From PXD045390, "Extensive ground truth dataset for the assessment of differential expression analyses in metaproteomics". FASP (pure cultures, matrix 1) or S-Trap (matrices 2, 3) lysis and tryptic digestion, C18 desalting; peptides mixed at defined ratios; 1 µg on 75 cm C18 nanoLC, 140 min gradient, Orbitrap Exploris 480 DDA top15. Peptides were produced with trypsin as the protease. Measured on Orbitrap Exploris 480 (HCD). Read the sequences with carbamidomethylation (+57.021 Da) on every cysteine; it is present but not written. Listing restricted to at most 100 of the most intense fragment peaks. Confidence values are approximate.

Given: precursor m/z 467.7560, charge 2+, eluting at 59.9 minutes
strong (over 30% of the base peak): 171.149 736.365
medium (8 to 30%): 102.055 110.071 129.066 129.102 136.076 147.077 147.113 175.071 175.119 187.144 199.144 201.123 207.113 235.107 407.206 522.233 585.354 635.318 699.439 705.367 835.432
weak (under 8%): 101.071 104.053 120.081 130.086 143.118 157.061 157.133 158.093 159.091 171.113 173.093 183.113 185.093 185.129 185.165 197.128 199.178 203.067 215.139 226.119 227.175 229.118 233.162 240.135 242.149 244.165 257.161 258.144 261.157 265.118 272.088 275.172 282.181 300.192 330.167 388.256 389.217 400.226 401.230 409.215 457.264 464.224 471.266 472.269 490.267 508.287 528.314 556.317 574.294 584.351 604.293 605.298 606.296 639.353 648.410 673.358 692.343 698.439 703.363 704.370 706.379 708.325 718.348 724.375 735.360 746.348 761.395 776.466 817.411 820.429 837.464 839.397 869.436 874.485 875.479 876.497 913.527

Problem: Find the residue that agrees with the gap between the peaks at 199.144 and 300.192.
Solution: That is a gap of 101.048, so it matches threonine (T) (residue mass 101.048).

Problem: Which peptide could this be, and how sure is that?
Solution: VVTLDTMR 99%

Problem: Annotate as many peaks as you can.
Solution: imm. M 104.053; y1-17 158.093; a2 171.149; y1 175.119; int. VT-18 183.113; int. TL-28 187.144; int. TL-18 197.128; b2 199.144; int. VT 201.123; int. TL 215.139; int. LD 229.118; b3-18 282.181; b3 300.192; int. TLD 330.167; y3 407.206; y7-18^2 409.215; y4 522.233; y5 635.318; y6-18 718.348; y6 736.365; y7 835.432
Probably co-isolated: SSDPTHQFLIQK, charge 3, m/z 467.58; its peaks: y1 147.113; b2 175.071; y2 275.172; y3 388.256; y5 648.410; y6 776.466; y7 913.527